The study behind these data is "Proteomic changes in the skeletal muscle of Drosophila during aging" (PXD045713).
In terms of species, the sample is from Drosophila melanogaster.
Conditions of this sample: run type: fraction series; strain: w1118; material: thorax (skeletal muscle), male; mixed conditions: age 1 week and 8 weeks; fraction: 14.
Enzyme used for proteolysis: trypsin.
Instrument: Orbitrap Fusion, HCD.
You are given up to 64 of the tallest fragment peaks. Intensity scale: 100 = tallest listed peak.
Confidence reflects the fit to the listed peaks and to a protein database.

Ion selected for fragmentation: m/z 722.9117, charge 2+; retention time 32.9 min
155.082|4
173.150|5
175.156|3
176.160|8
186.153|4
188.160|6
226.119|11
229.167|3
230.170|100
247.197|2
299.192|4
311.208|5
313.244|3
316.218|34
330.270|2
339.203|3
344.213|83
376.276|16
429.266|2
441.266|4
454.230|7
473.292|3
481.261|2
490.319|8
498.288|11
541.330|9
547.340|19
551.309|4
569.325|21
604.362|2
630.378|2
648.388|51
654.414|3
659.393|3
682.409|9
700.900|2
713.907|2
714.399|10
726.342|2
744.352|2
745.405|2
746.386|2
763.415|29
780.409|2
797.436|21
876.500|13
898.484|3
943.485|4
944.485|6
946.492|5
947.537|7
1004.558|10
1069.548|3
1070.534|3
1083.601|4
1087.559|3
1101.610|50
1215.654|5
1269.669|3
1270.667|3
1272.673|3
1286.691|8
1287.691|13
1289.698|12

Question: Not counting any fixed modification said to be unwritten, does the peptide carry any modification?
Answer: Yes; a TMT 6/10/11-plex tag on the N-terminus and a TMT 6/10/11-plex tag on K10.

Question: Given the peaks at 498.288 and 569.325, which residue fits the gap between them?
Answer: The gap equals 71.037 and corresponds to alanine (A), which has a residue mass of 71.037.

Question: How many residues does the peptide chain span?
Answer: 10 residues long.

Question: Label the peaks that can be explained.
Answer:
  376.276 y1 +K(tmt)
  490.319 y2 +N
  547.340 y3 +G
  648.388 y4 +T
  763.415 y5 +D
  876.500 y6 +I
  947.537 y7 +A
  1004.558 y8 +G
  1101.610 y9 +P
  551.309 y9^2
  344.213 b1 +(tmt)-N
  441.266 b2 +P
  498.288 b3 +G
  569.325 b4 +A
  682.409 b5 +I
  797.436 b6 +D
  898.484 b7 +T
  1069.548 b9 +GN
  473.292 y2-17
  630.378 y4-18
  745.405 y5-18
  746.386 y5-17
  1083.601 y9-18
  481.261 b3-17
  780.409 b6-17
  316.218 a1
  541.330 a4
  654.414 a5
  713.907 p-18^2
  714.399 p-17^2
  155.082 internal PG
  226.119 internal PGA
  339.203 internal PGAI
  454.230 internal PGAID
  230.170 whole tag

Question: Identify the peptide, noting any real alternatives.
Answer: (tmt)-NPGAIDTGNK(tmt) (confidence 0.99)

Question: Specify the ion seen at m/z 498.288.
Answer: m/z 498.288 represents b3, namely the first 3 residues (NPG), charge 1+.

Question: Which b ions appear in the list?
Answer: b1, b2, b3, b4, b5, b6, b7 and b9.

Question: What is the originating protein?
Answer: LD30822p (Dmel\CG6293, Q9VH02), residues 475 to 484.

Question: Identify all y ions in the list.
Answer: y1, y2, y3, y4, y5, y6, y7, y8 and y9.